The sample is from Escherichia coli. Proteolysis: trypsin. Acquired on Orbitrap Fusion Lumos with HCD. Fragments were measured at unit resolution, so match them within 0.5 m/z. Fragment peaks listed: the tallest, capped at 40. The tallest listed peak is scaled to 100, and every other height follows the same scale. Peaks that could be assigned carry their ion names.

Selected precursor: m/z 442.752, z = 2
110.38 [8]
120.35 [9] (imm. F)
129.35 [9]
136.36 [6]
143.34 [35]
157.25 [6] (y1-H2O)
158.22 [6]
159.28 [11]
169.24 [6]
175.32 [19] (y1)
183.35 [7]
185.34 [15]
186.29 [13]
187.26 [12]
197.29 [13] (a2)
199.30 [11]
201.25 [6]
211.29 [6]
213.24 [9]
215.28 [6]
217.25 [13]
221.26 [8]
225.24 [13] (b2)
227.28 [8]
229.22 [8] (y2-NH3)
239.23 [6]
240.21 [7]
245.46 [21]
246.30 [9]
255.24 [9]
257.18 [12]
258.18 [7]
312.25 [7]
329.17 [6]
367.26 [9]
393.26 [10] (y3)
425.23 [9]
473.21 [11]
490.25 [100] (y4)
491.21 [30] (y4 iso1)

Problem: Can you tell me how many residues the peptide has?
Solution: 8 residues long.

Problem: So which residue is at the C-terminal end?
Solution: Arginine, i.e. R.

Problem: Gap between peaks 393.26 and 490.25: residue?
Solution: The gap is 96.99, which matches proline (P), residue mass 97.05.

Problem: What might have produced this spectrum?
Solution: [Gln->pyro-Glu]-QLGIPFAR
P(correct): 0.99

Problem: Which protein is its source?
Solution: Phosphoglucosamine mutase (glmM, Q8X9L2), residues 296 to 303.

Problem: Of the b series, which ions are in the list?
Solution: b2.